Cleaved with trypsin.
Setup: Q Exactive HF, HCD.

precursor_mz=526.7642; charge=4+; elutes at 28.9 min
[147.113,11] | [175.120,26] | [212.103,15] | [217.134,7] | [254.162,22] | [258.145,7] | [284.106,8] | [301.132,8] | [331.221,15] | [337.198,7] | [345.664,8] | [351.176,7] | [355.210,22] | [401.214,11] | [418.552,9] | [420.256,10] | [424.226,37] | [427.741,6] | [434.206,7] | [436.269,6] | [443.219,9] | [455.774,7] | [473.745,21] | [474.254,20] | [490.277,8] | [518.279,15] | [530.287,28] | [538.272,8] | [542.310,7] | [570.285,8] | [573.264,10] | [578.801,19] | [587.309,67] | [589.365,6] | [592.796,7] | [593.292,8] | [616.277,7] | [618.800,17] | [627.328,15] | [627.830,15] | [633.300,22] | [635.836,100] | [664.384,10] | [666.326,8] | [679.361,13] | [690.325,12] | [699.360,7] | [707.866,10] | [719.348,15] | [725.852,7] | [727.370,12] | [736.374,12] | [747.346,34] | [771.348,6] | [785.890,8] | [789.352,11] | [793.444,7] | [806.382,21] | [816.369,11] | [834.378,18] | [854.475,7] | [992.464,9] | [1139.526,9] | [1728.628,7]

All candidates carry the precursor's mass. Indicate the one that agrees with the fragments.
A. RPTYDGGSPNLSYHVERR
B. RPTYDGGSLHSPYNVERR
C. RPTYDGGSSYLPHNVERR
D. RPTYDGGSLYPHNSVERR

A; RPTYDGGSPNLSYHVERR. The b and y ions that match come to 18 for A, 15 for B, 15 for C and 15 for D.

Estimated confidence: very high, 99%
Marked peaks: y10²⁺ (635.836), y9²⁺ (587.309), y10³⁺ (424.226), b7 (747.346), y8²⁺ (530.287), y1 (175.120), b2 (254.162), b3 (355.210), b5 (633.300), y7²⁺ (473.745), a8 (806.382), y9-NH3²⁺ (578.801), b8 (834.378), a7 (719.348), b4 (518.279), y10-NH3²⁺ iso1 (627.830), y10-NH3²⁺ (627.328), PN internal (212.103), y2 (331.221), y11²⁺ (679.361), b6 (690.325), y13-H2O²⁺ (727.370), y13²⁺ (736.374), b8-H2O (816.369), y12²⁺ (707.866), b6²⁺ (345.664), a4 (490.277), YH internal (301.132), y4-NH3 (542.310), b5-NH3 (616.277), b3-H2O (337.198), y12-NH3²⁺ (699.360)